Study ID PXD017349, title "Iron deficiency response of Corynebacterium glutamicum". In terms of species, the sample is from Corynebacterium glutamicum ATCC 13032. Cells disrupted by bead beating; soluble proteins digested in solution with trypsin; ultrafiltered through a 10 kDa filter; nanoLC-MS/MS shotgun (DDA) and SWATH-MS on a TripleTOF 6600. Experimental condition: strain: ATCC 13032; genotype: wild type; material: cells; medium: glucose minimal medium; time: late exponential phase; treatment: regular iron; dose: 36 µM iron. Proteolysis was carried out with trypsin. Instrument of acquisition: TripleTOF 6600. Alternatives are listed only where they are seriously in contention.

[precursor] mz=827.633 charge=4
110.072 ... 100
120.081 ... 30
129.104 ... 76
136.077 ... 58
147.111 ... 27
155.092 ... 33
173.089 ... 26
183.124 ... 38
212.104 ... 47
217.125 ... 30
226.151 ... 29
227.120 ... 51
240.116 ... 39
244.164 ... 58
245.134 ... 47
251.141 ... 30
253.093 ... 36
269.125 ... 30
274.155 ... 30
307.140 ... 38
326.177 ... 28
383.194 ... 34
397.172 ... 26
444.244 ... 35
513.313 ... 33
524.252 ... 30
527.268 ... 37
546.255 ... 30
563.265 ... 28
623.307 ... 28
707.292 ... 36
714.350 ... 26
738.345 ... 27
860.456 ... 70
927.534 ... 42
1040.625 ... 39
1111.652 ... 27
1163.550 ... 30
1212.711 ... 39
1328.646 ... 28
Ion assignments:
110.072: imm H
120.081: imm F
129.104: y1-H2O
136.077: imm Y
147.111: y1
244.164: y2
269.125: internal PNG
563.265: internal HVYY
860.456: y8
Interpretation: LNDPNGMYVDGDTLHVYYQHDPGFPFAPK
Assignment confidence: about even
Observed mass: 3306.503 Da